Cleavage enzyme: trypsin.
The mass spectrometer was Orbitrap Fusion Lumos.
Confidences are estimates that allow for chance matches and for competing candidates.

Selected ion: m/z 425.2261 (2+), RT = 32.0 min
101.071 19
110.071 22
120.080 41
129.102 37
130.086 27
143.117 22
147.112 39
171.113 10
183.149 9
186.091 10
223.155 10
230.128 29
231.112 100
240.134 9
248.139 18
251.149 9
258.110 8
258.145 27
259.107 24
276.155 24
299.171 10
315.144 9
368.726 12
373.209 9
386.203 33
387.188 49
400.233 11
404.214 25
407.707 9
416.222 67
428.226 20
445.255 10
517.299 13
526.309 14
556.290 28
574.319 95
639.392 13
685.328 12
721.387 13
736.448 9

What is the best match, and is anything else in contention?
QFGLQEK
Assignment confidence: high
Not ruled out: -

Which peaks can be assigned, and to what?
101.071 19 a1
110.071 22 ?
120.080 41 immonium F
129.102 37 y1-H2O
130.086 27 y1-NH3
143.117 22 GL-CO internal
147.112 39 y1
171.113 10 GL internal
183.149 9 ?
186.091 10 ?
223.155 10 ?
230.128 29 ?
231.112 100 ?
240.134 9 ?
248.139 18 a2
251.149 9 ?
258.110 8 QE internal
258.145 27 y2-H2O
259.107 24 b2-NH3
276.155 24 y2
299.171 10 GLQ internal
315.144 9 b3-H2O
368.726 12 ?
373.209 9 ?
386.203 33 y3-H2O
387.188 49 y3-NH3
400.233 11 ?
404.214 25 y3
407.707 9 ?
416.222 67 precursor-H2O^2
428.226 20 b4-H2O
445.255 10 ?
517.299 13 y4
526.309 14 ?
556.290 28 b5-H2O
574.319 95 y5
639.392 13 ?
685.328 12 b6-H2O
721.387 13 y6
736.448 9 ?

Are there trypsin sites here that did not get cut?
Missed cleavages: none.

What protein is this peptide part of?
Lipase maturation factor 2 (LMF2, Q9BU23), residues 601 to 607.

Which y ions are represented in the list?
y1, y2, y3, y4, y5 and y6.

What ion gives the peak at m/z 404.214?
The identity of the m/z 404.214 peak is y3: the last 3 residues (QEK), charge 1+.